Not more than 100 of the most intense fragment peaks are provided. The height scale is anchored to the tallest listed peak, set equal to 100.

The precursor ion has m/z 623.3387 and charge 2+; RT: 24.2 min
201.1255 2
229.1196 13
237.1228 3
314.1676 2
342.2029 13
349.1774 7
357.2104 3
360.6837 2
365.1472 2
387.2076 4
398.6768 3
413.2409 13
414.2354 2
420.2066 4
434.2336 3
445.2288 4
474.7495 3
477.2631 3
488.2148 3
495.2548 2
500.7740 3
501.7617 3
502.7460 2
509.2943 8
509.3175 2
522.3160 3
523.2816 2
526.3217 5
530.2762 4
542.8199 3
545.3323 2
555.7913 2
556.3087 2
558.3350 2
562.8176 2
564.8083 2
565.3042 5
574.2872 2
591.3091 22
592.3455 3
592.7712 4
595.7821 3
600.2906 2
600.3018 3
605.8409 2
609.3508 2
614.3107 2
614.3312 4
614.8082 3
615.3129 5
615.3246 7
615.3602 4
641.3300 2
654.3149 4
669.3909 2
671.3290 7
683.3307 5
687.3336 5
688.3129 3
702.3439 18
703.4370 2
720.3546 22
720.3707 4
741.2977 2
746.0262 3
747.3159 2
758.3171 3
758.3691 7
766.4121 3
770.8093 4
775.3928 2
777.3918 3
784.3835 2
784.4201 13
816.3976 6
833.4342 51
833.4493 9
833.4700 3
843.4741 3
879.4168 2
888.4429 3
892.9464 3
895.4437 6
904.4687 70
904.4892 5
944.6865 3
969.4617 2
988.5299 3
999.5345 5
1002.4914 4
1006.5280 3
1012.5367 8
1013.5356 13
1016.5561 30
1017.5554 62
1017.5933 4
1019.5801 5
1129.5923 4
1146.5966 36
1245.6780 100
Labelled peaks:
349.1774  y3+
477.2631  y4+
591.3091  y5+
720.3546  y6+
360.6837  y6++
833.4342  y7+
904.4687  y8+
1017.5554  y9+
1146.5966  y10+
229.1196  b2+
342.2029  b3+
413.2409  b4+
526.3217  b5+
1012.5367  b9+
574.2872  y5-NH3+
702.3439  y6-H2O+
816.3976  y7-NH3+
999.5345  y9-H2O+
500.7740  y9-NH3++
1129.5923  y10-NH3+
564.8083  y10-H2O++
201.1255  a2+
614.3312  precursor-H2O++
Candidates, best first: {"VEIALENKN[Deamidated]SK": "moderate, 80%", "another sequence or form": "very low, 20%"}
Observed mass: 1244.663 Da

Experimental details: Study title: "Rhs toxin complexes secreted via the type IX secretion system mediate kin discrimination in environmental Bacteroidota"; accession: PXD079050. Sampled organism(s): Chryseobacterium nematophagum. Sample details: material: culture supernatant (secreted proteins); genotype: wild type; time: overnight culture; extract: TCA precipitation. Protease for the digest: trypsin. MS used: timsTOF HT.